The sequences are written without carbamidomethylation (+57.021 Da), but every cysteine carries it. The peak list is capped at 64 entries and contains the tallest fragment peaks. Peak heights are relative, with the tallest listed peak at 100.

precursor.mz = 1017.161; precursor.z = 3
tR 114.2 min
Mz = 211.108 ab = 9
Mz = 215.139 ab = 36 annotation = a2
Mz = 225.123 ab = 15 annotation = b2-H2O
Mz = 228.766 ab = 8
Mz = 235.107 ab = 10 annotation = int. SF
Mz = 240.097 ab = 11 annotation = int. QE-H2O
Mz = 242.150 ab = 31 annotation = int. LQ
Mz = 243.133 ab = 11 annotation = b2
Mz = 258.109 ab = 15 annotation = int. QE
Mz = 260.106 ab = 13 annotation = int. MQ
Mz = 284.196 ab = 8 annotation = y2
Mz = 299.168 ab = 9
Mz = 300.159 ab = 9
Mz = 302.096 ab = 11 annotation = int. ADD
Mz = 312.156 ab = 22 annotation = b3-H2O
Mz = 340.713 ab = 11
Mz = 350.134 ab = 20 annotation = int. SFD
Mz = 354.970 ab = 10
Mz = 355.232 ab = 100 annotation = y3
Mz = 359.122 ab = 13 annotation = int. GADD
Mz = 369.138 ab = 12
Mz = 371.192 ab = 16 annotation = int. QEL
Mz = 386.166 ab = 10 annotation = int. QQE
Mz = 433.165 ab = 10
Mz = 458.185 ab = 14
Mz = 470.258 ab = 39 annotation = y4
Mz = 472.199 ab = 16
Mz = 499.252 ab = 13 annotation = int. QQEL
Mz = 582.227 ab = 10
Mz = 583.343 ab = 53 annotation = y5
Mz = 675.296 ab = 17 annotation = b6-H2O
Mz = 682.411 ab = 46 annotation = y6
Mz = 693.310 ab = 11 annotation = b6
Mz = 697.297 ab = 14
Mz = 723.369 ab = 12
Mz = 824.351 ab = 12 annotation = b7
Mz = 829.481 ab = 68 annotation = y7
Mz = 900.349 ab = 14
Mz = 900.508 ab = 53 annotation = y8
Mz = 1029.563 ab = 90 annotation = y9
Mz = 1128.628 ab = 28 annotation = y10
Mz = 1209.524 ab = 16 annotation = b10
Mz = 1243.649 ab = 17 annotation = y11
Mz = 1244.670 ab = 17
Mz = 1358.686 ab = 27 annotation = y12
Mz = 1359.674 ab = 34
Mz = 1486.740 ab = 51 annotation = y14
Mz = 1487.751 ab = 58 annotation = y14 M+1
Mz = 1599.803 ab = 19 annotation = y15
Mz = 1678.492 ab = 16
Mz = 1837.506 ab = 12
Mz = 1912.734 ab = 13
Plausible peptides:
  EISFDTMQQELQIGADDVEAFVIDAVR(+10.01) | secure, 99%
Modifications: a heavy SILAC label on R27
Calculated monoisotopic mass: 3048.4626 Da
Explained intensity: 79%
Cleavages seen: 17 of 26
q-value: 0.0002
Protein: Eukaryotic translation initiation factor 3 subunit M (EIF3M, Q7L2H7)
Location: 291-317
Taxon: Homo sapiens
Neutral mass: 3048.461 Da

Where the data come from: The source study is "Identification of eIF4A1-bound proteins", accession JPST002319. Organism: Homo sapiens. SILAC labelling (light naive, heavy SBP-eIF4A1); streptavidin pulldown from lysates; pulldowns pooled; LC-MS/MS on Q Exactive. Protein cleavage by trypsin. Measurements were performed with Q Exactive as the instrument.